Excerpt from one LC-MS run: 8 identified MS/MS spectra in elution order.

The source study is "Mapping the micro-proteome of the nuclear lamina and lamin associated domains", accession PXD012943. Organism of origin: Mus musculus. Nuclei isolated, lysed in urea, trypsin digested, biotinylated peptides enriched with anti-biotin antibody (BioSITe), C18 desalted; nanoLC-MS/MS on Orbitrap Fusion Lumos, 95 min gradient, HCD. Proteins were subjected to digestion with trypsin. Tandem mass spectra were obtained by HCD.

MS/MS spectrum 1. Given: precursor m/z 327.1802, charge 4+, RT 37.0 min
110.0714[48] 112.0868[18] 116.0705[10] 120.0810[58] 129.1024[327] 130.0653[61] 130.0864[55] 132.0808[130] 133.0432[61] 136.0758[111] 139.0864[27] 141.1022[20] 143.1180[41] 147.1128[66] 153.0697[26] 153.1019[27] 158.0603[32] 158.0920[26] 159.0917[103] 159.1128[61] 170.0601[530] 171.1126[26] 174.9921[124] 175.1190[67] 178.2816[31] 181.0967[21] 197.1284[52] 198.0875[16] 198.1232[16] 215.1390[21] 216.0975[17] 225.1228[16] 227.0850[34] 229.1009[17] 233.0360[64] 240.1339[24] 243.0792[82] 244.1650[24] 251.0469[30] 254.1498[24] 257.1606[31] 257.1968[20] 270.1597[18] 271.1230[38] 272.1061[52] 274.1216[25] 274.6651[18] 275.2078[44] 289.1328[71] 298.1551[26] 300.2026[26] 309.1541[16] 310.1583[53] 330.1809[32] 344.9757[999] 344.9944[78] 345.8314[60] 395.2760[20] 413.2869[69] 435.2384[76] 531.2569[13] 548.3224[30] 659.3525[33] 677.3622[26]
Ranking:
  WKQSVELC[Carbamidomethyl]KK	high, 90%
Bond coverage: 6 of 9
Neutral mass: 1304.692 Da
What each peak is: y1+ 147.1128 | y2+ 275.2078 | y3+ 435.2384 | y4+ 548.3224 | y4++ 274.6651 | y5+ 677.3622 | b2++ 158.0920 | y1-H2O+ 129.1024 | y1-NH3+ 130.0864 | y2-H2O+ 257.1968 | y5-H2O+ 659.3525 | y5-H2O++ 330.1809 | b2-NH3+ 298.1551 | Imm-C(cam) 133.0432 | Imm-W 159.0917

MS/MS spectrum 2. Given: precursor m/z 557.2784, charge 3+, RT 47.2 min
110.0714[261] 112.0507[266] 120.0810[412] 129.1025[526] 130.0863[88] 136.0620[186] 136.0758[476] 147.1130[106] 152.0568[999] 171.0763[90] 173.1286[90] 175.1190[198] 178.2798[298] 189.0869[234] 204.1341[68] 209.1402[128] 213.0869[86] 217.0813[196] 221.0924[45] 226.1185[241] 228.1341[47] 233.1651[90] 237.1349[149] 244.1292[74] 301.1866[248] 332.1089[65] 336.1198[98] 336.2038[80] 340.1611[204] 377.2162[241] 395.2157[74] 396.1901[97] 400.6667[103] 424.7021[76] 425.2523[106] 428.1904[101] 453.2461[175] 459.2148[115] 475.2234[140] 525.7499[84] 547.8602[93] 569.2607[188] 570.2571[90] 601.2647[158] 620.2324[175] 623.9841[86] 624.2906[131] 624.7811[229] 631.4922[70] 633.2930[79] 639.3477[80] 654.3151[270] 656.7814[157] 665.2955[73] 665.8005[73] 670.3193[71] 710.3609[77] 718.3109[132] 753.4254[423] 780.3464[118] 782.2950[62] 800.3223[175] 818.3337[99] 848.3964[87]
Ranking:
  SEDKC[Carbamidomethyl]PTVPQNLPGK	very high, 99%
Bond coverage: 8 of 14
Organism: Mus musculus
Neutral mass: 1668.813 Da
What each peak is: y1+ 147.1130 | y2+ 204.1341 | y3+ 301.1866 | y7+ 753.4254 | y7++ 377.2162 | b2+ 217.0813 | b3+ 332.1089 | b5+ 620.2324 | b7+ 818.3337 | y1-H2O+ 129.1025 | y1-NH3+ 130.0863 | y6-NH3+ 639.3477 | b7-H2O+ 800.3223 | b7-H2O++ 400.6667 | a2+ 189.0869 | int PQN 340.1611 | int PQNL 453.2461

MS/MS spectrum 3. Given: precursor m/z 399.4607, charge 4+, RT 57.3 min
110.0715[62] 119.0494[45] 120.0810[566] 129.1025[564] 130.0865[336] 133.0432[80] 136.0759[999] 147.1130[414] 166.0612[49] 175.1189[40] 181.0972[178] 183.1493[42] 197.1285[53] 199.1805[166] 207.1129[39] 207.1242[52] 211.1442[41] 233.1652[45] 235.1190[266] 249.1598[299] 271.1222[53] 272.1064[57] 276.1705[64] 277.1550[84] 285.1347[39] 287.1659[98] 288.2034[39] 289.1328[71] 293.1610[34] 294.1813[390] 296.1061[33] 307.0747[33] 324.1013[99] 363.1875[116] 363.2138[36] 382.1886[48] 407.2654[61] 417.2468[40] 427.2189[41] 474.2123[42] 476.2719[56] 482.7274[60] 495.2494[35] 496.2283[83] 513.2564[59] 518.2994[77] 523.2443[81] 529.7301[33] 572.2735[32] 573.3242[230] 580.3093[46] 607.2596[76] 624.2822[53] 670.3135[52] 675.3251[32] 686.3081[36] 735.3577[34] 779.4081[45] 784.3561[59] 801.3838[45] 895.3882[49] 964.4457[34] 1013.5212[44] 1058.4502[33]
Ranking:
  IYC[Carbamidomethyl]KPHFNQLFK	high, 90%
Bond coverage: 4 of 11
Organism: Mus musculus
Neutral mass: 1593.814 Da
What each peak is: y1+ 147.1130 | y2+ 294.1813 | y3+ 407.2654 | b2+ 277.1550 | y1-H2O+ 129.1025 | y1-NH3+ 130.0865 | y2-H2O+ 276.1705 | y4-NH3+ 518.2994 | y6-NH3+ 779.4081 | y8-NH3+ 1013.5212 | a2+ 249.1598 | int PH-CO 207.1242 | int PH 235.1190 | int HF 285.1347 | int C[Carbamidomethyl]K 289.1328 | int YC[Carbamidomethyl]-CO 296.1061 | int YC[Carbamidomethyl] 324.1013 | int KPH 363.2138 | int PHF 382.1886 | int PHFN 496.2283 | int C[Carbamidomethyl]KPH 523.2443 | Imm-H 110.0715 | Imm-F 120.0810 | Imm-C(cam) 133.0432 | Imm-Y 136.0759

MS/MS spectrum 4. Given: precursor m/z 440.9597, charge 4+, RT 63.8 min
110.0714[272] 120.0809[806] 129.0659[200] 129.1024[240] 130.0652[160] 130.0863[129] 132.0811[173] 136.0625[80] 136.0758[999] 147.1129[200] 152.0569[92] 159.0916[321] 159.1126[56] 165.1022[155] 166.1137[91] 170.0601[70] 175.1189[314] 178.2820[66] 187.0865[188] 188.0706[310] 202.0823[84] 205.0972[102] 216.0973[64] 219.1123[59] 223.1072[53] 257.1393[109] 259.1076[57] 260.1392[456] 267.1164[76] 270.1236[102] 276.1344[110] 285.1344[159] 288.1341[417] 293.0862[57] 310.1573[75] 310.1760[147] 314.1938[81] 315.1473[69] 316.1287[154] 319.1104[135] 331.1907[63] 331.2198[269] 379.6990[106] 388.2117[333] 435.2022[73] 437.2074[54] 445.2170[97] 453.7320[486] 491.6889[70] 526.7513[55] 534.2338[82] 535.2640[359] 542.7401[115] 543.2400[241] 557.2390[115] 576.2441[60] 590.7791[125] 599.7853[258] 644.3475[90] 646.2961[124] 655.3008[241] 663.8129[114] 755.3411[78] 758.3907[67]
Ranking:
  TWFQEYMNSKDRR	very high, 99%
Bond coverage: 9 of 12
Organism: Mus musculus
Neutral mass: 1759.810 Da
What each peak is: y1+ 175.1189 | y2+ 331.2198 | y2++ 166.1137 | y5++ 331.1907 | y6++ 388.2117 | y7++ 453.7320 | y8++ 535.2640 | y9++ 599.7853 | y10++ 663.8129 | b2+ 288.1341 | b3+ 435.2022 | y2-NH3+ 314.1938 | y5-NH3+ 644.3475 | y6-NH3+ 758.3907 | y6-NH3++ 379.6990 | y7-NH3++ 445.2170 | y8-NH3++ 526.7513 | y9-H2O++ 590.7791 | y10-NH3++ 655.3008 | b2-H2O+ 270.1236 | a2+ 260.1392 | int NS 202.0823 | int FQ 276.1344 | Imm-F 120.0809 | Imm-Y 136.0758 | Imm-W 159.0916

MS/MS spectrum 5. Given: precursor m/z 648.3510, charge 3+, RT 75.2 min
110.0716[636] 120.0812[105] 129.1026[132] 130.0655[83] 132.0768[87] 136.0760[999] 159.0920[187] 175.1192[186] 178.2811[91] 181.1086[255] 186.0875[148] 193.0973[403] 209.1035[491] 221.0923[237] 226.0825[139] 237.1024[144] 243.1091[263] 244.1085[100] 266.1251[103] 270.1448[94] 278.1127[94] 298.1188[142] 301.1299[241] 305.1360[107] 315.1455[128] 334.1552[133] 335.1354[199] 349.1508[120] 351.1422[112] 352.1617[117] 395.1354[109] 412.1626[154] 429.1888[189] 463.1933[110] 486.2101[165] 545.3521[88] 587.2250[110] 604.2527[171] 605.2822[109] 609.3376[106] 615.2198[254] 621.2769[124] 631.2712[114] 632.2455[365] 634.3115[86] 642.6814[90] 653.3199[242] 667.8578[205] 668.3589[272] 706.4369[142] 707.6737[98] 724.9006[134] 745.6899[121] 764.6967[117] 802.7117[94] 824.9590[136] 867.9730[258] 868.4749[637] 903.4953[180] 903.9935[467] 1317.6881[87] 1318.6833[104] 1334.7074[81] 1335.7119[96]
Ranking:
  HASSILPITEFSDITRR	high, 90%
Bond coverage: 5 of 16
Organism: Mus musculus
Neutral mass: 1942.031 Da
What each peak is: y1+ 175.1192 | y4+ 545.3521 | y11+ 1334.7074 | y11++ 667.8578 | y15++ 867.9730 | y16++ 903.4953 | b2+ 209.1035 | b6+ 609.3376 | y11-NH3+ 1317.6881 | a2+ 181.1086 | p-NH3+++ 642.6814 | Imm-H 110.0716 | Imm-F 120.0812 | y11++ isotope 668.3589 | y11-NH3+ isotope 1318.6833 | y11+ isotope 1335.7119

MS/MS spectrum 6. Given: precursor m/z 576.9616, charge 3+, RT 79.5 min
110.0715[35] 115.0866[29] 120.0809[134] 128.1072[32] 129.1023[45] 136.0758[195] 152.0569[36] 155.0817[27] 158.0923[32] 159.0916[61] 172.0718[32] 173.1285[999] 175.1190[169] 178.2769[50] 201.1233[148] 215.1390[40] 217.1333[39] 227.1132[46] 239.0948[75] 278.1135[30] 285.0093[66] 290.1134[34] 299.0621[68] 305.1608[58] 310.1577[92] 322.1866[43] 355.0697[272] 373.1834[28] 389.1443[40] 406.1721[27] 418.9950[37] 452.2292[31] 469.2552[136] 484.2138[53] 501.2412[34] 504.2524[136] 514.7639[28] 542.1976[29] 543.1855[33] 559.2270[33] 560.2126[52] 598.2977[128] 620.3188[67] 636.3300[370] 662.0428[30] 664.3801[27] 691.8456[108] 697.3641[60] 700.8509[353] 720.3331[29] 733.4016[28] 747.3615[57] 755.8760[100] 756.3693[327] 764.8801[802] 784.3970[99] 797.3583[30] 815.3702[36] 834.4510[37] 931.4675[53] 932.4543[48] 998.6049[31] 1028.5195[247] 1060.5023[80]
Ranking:
  SLQESRPFSVEFFR	very high, 99%
Bond coverage: 11 of 13
Organism: Mus musculus
Neutral mass: 1727.863 Da
What each peak is: y1+ 175.1190 | y2+ 322.1866 | y3+ 469.2552 | y4+ 598.2977 | y5+ 697.3641 | y6+ 784.3970 | y7+ 931.4675 | y8+ 1028.5195 | y8++ 514.7639 | y10++ 636.3300 | y11++ 700.8509 | y12++ 764.8801 | b2+ 201.1233 | y1-NH3+ 158.0923 | y2-NH3+ 305.1608 | y3-NH3+ 452.2292 | y11-H2O++ 691.8456 | y12-H2O++ 755.8760 | y12-NH3++ 756.3693 | a2+ 173.1285 | int ESR 373.1834 | int QESR 501.2412 | Imm-F 120.0809

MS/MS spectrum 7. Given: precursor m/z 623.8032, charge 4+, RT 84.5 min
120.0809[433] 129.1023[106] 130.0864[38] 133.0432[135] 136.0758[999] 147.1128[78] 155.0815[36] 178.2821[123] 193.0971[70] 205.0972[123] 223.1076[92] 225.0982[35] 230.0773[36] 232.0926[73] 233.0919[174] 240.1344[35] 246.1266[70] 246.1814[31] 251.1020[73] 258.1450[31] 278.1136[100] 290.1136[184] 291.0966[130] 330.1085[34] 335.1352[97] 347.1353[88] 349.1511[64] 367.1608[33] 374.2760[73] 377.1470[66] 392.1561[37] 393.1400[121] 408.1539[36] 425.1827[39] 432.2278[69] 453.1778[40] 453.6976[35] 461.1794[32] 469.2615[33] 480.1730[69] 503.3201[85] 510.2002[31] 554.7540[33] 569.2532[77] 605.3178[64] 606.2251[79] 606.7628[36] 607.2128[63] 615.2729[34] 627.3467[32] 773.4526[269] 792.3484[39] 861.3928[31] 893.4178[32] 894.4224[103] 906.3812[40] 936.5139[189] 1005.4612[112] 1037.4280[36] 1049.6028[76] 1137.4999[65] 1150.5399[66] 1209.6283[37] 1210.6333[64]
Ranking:
  MNC[Carbamidomethyl]DRVFNVFC[Carbamidomethyl]LYGNVEKVK	high, 90%
Bond coverage: 9 of 19
Organism: Mus musculus
Neutral mass: 2491.184 Da
What each peak is: y1+ 147.1128 | y2+ 246.1814 | y3+ 374.2760 | y4+ 503.3201 | y7+ 773.4526 | y8+ 936.5139 | y9+ 1049.6028 | y10+ 1209.6283 | y10++ 605.3178 | b8+ 1037.4280 | y1-H2O+ 129.1023 | y1-NH3+ 130.0864 | int EK-H2O 240.1344 | int EK 258.1450 | int YGN 335.1352 | Imm-F 120.0809 | Imm-C(cam) 133.0432 | Imm-Y 136.0758

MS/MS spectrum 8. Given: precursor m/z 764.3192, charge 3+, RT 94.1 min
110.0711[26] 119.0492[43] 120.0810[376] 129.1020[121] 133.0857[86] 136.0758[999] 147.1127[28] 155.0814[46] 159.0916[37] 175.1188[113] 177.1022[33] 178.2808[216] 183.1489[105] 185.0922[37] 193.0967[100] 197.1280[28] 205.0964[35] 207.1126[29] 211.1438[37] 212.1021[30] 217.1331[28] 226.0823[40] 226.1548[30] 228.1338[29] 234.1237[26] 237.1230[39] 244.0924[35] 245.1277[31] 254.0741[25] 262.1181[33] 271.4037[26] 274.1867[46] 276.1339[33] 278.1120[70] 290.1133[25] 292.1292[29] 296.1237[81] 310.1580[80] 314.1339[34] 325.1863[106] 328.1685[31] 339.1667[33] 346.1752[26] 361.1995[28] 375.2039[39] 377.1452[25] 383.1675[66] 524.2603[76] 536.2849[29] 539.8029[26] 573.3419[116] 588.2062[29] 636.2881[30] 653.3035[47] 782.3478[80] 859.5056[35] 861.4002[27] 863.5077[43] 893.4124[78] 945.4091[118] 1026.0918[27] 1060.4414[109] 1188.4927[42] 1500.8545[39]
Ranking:
  ETTASFSDTYQDYEEYWR	high, 90%
Bond coverage: 8 of 17
Organism: Mus musculus
Neutral mass: 2289.936 Da
What each peak is: y1+ 175.1188 | y2+ 361.1995 | y3+ 524.2603 | y4+ 653.3035 | y5+ 782.3478 | y6+ 945.4091 | y7+ 1060.4414 | y8+ 1188.4927 | y5-NH3++ 383.1675 | b3-H2O+ 314.1339 | int QD 244.0924 | int YQ 292.1292 | Imm-F 120.0810 | Imm-Y 136.0758 | Imm-W 159.0916